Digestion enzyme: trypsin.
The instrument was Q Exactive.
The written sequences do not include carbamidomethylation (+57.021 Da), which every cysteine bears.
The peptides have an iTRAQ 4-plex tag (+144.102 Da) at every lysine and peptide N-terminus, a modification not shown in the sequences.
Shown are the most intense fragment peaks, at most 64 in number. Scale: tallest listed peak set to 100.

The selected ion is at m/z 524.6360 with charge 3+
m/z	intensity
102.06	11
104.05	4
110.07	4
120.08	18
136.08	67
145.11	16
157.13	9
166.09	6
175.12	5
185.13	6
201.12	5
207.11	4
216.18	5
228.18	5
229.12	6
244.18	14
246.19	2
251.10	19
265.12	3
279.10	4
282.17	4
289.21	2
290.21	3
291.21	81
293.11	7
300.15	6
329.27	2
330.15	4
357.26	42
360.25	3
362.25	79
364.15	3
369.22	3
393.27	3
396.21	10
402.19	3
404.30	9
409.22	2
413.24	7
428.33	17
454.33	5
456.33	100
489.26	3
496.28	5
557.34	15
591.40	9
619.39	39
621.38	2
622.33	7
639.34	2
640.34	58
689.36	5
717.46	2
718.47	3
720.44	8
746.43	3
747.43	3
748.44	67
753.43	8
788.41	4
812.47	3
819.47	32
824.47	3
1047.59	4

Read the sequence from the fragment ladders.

Precursor m/z = 524.6360, charge = 3+, neutral mass = 1570.886 Da.

Stepping through the y ions from the C-terminus, beginning from water plus a proton (19.018):
y1 291.21: +272.19 = K(+144.10)
y2 362.25: +71.04 = A
y4 640.34: +278.09 = a gap that could be D + Y, or F + M, or M + M(+15.99)
y5 753.43: +113.09 = L/I
y6 824.47: +71.04 = A
From the last y ion to the intact peptide (MH+): 747.42 = a gap that this step does not resolve

We read the b series from the N-terminus, starting from a proton (1.007):
b1 244.18: +243.17 = V with the terminal +144.10
b2 357.26: +113.08 = L/I
b3 456.33: +99.07 = V
b4 619.39: +163.06 = Y
b5 748.44: +129.05 = E
b6 819.47: +71.03 = A
b8 1047.59: +228.12 = a gap that could be D + L/I, or E + V
Subtract the last b ion from the whole peptide (MH+, less water): 506.29 = a gap that this step does not resolve

Given the precursor mass, the b ion at 1047.59 and the y ion at 640.34 break bonds that are 115.03 apart: D
Given the precursor mass, the b ion at 1047.59 and the y ion at 362.25 break bonds that are 163.06 apart: Y

The peptide matched here is VLVYEALDYAK; its mass is calculated as 1570.885 Da. The ladders do not distinguish L from I.

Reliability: 99%
Labelled peaks:
- 291.21: y1
- 362.25: y2
- 640.34: y4
- 753.43: y5
- 824.47: y6
- 244.18: b1
- 357.26: b2
- 456.33: b3
- 619.39: b4
- 748.44: b5
- 819.47: b6
- 1047.59: b8
- 622.33: y4-H2O
- 216.18: a1
- 329.27: a2
- 428.33: a3
- 591.40: a4
- 720.44: a5
- 157.13: int AL-CO
- 185.13: int AL
- 201.12: int LD-CO
- 229.12: int LD
- 251.10: int DY-CO
- 265.12: int YE-CO
- 279.10: int DY
- 293.11: int YE
- 300.15: int ALD
- 364.15: int YEA
- 102.06: imm. E
- 136.08: imm. Y
- 145.11: tag ion